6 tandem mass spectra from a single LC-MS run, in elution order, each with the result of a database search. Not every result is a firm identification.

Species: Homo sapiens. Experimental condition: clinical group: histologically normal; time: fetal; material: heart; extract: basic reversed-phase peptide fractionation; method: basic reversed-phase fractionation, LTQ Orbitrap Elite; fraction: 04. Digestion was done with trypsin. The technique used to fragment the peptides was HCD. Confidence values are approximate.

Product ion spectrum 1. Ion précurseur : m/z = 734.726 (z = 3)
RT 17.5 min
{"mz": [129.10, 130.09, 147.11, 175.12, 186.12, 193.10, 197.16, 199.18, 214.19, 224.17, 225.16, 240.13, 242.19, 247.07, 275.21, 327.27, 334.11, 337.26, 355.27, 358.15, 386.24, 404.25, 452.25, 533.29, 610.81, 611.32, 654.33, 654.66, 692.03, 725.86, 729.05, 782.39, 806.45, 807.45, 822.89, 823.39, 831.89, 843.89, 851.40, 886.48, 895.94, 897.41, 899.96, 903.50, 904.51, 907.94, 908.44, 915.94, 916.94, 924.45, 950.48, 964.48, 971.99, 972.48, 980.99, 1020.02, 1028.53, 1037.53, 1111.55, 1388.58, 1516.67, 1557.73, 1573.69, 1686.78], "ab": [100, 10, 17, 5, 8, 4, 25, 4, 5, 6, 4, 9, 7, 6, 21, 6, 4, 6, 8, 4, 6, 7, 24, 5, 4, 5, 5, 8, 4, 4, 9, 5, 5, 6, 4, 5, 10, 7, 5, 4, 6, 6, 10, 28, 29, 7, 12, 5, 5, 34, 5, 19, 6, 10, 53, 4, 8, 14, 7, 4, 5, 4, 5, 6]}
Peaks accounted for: 147.11 y1, 275.21 y2, 404.25 y3, 533.29 y4, 831.89 y13++, 895.94 y14++, 924.45 y15++, 980.99 y16++, 654.33 y16+++, 1037.53 y17++, 692.03 y17+++, 242.19 b2, 355.27 b3, 899.96 b15++, 964.48 b16++, 1028.53 b17++, 129.10 y1-H2O, 130.09 y1-NH3, 386.24 y3-H2O, 822.89 y13-H2O++, 823.39 y13-NH3++, 915.94 y15-NH3++, 971.99 y16-H2O++, 972.48 y16-NH3++, 224.17 b2-H2O, 225.16 b2-NH3, 337.26 b3-H2O, 1020.02 b17-NH3++, 214.19 a2, 327.27 a3, 729.05 precursor-NH3+++, 186.12 int GK, 654.66 y16+++ 13C
Possible identities:
1) KILGKNEETLREEEEEKK, secure, 99%

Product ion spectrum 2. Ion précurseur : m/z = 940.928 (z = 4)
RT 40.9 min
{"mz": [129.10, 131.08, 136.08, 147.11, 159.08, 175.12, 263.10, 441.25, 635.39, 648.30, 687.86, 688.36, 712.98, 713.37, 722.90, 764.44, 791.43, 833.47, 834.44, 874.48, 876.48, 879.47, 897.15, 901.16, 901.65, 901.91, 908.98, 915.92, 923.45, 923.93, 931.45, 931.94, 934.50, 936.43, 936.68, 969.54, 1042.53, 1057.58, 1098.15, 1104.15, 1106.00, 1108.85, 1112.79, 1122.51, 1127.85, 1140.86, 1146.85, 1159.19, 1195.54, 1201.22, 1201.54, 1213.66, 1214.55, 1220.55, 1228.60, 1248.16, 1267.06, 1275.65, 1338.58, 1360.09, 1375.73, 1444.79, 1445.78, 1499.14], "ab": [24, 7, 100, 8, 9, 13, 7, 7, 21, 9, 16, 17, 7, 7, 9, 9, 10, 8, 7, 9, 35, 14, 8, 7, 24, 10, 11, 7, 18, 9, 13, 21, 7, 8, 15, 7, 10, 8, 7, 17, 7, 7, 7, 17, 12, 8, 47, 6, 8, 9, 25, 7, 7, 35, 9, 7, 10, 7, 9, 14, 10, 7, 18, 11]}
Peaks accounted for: 147.11 y1, 635.39 y5, 764.44 y6, 879.47 y7, 1042.53 y8, 1228.60 y10, 1108.85 y27+++, 1127.85 y28+++, 1146.85 y29+++, 1201.22 y30+++, 901.16 y30++++, 159.08 b2, 129.10 y1-H2O, 131.08 a2, 936.43 precursor-NH3++++, 136.08 Imm-Y, 936.68 precursor-NH3++++ 13C, 1201.54 y30+++ 13C
Possible identities:
1) TGYGGGFNERENVEYIEREESDGEYDEFGRKK via the M+1 peak, favoured, 80%
2) TGYGGGFN[+0.9840]ERENVEYIEREESDGEYDEFGRKK, outside chance, 5%
3) TGYGGGFNEREN[+0.9840]VEYIEREESDGEYDEFGRKK, outside chance, 5%

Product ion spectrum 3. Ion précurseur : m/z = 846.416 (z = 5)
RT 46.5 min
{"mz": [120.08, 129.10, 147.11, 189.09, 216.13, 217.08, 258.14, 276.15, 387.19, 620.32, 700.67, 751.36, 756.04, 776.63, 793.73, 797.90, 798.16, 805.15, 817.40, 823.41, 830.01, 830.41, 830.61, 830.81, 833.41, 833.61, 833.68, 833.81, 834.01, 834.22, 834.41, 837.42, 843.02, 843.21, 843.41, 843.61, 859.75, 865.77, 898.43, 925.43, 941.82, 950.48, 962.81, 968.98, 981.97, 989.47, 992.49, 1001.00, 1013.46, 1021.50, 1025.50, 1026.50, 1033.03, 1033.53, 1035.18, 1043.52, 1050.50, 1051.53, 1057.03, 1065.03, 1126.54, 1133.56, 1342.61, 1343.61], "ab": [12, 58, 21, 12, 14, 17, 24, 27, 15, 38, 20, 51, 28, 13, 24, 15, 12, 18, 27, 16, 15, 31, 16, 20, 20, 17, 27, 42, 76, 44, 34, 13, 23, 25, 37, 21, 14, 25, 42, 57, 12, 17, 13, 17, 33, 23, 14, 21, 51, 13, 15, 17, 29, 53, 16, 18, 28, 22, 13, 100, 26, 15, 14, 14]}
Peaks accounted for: 147.11 y1, 276.15 y2, 620.32 y5, 751.36 y6, 898.43 y7, 1013.46 y8, 1126.54 y9, 1342.61 y11, 817.40 y13++, 925.43 y15++, 981.97 y16++, 1050.50 y17++, 700.67 y17+++, 950.48 b16++, 1001.00 b17++, 1065.03 b18++, 1133.56 b19++, 756.04 b19+++, 793.73 b20+++, 865.77 b22+++, 962.81 b24+++, 129.10 y1-H2O, 258.14 y2-H2O, 387.19 y3-H2O, 992.49 b17-NH3++, 833.61 precursor-CH4SO^5, 843.02 precursor-NH3^5, 189.09 int SE-CO, 216.13 int KS, 217.08 int SE, 120.08 Imm-F, 833.81 precursor-CH4SO^5 13C, 834.01 precursor-CH4SO^5 13C2, 834.22 precursor-CH4SO^5 13C3, 843.21 precursor-NH3^5 13C, 843.41 precursor-NH3^5 13C2, 843.61 precursor-NH3^5 13C3, 1343.61 y11 13C
Possible identities:
1) IM[+15.9949]AEREDEELLRPVTTTQHLSEYKSELDFMSKEEK, probable, 90%

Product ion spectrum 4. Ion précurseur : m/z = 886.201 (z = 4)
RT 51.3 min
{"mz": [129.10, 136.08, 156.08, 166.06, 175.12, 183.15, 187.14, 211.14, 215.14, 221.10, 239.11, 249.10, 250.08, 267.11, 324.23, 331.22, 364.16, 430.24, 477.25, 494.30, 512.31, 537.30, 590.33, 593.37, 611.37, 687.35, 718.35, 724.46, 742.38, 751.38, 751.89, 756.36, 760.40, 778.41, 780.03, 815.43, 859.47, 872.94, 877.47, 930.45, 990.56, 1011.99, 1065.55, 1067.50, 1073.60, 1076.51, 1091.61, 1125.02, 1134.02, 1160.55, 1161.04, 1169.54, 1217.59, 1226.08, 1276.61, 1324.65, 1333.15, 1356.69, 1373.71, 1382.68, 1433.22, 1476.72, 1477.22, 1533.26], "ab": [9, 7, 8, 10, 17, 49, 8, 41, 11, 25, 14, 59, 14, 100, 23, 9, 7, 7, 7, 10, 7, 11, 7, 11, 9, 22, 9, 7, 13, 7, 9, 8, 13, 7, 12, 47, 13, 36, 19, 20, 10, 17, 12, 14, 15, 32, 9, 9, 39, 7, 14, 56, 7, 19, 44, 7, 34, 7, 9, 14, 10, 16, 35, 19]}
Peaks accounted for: 175.12 y1, 331.22 y2, 718.35 y5, 1373.71 y11, 687.35 y11++, 751.38 y12++, 815.43 y13++, 872.94 y14++, 930.45 y15++, 1011.99 y16++, 1076.51 y17++, 1134.02 y18++, 756.36 y18+++, 1169.54 y19++, 780.03 y19+++, 1226.08 y20++, 1276.61 y21++, 1333.15 y22++, 1382.68 y23++, 1476.72 y25++, 1533.26 y26++, 267.11 b2, 364.16 b3, 477.25 b4, 590.33 b5, 778.41 b7, 877.47 b8, 990.56 b9, 1091.61 b10, 760.40 b14++, 1477.22 b26++, 1067.50 y17-H2O++, 1125.02 y18-H2O++, 1160.55 y19-H2O++, 1161.04 y19-NH3++, 249.10 b2-H2O, 859.47 b8-H2O, 430.24 b8-H2O++, 1073.60 b10-H2O, 537.30 b10-H2O++, 239.11 a2, 183.15 int PI-CO, 187.14 int IT-CO, 211.14 int PI, 215.14 int IT, 324.23 int PIL, 512.31 int PILST, 611.37 int PILSTV, 136.08 Imm-Y, 751.89 y12++ 13C
Possible identities:
1) EHPILSTVITIADEYDDKQPLTSKEEEERR, secure, 99%

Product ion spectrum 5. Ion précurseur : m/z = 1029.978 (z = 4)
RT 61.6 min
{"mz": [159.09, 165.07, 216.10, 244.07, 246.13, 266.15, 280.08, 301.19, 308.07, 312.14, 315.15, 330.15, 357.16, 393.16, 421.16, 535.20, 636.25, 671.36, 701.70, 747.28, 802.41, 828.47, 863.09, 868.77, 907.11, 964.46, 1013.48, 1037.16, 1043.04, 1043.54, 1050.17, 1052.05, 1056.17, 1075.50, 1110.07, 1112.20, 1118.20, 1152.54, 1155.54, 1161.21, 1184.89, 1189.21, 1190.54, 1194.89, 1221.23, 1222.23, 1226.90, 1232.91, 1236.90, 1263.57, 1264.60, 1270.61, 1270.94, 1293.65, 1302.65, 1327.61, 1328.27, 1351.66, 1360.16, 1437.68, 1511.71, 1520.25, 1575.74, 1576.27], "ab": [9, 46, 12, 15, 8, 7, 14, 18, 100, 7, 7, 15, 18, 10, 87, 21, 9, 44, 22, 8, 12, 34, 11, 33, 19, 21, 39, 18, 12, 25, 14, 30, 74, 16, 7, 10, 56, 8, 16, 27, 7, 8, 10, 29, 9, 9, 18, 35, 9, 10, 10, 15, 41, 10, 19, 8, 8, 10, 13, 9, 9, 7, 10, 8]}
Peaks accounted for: 301.19 y3, 828.47 y8, 671.36 y12++, 802.41 y14++, 1052.05 y18++, 701.70 y18+++, 1302.65 y23++, 868.77 y23+++, 1360.16 y24++, 907.11 y24+++, 964.46 y26+++, 1013.48 y27+++, 1037.16 y28+++, 1056.17 y29+++, 1118.20 y30+++, 1161.21 y31+++, 1194.89 y32+++, 1232.91 y33+++, 1270.61 y34+++, 308.07 b2, 421.16 b3, 535.20 b4, 636.25 b5, 1043.04 y18-H2O++, 1043.54 y18-NH3++, 1293.65 y23-H2O++, 1351.66 y24-NH3++, 1437.68 y26-NH3++, 244.07 b2-CH4SO, 357.16 b3-CH4SO, 747.28 b6-H2O, 280.08 a2, 393.16 a3, 216.10 int NT, 315.15 int WGA, 159.09 Imm-W, 1270.94 y34+++ 13C
Possible identities:
1) M[+15.9949]C[+57.0215]INTEWGAFGDDGSLEDIRTEFDREIDRGSLNPGK, probable, 90%

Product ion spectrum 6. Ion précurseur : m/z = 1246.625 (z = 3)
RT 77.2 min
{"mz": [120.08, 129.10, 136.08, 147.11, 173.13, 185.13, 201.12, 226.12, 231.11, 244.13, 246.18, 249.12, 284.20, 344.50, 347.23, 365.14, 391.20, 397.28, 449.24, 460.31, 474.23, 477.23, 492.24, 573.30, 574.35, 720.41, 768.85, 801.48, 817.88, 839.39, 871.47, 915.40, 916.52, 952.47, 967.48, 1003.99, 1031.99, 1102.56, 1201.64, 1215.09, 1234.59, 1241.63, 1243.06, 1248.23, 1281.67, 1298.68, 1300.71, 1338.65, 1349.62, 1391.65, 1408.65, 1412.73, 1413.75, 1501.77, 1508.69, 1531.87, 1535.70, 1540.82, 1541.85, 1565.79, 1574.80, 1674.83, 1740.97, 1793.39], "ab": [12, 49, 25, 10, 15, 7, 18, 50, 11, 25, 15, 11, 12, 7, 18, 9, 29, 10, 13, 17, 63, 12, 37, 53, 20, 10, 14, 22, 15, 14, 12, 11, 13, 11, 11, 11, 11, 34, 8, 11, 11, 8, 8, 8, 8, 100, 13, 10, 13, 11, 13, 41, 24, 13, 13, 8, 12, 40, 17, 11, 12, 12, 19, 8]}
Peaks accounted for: 147.11 y1, 246.18 y2, 347.23 y3, 460.31 y4, 574.35 y5, 801.48 y7, 916.52 y8, 1102.56 y10, 1201.64 y11, 1298.68 y12, 1412.73 y13, 1540.82 y14, 1740.97 y16, 244.13 b2, 391.20 b3, 492.24 b4, 1234.59 b11, 1349.62 b12, 1535.70 b14, 817.88 b15++, 129.10 y1-H2O, 1281.67 y12-NH3, 1565.79 y29-NH3++, 226.12 b2-H2O, 474.23 b4-H2O, 573.30 b5-H2O, 1338.65 b25-NH3++, 173.13 int TV-CO, 201.12 int TV, 231.11 int FT-H2O, 249.12 int FT, 477.23 int FTVE, 120.08 Imm-F, 136.08 Imm-Y
Possible identities:
1) [+43.0058]-SIFTVEGAEKEDEGVYTVTVKNPVGEDQVNLTVK, secure, 99%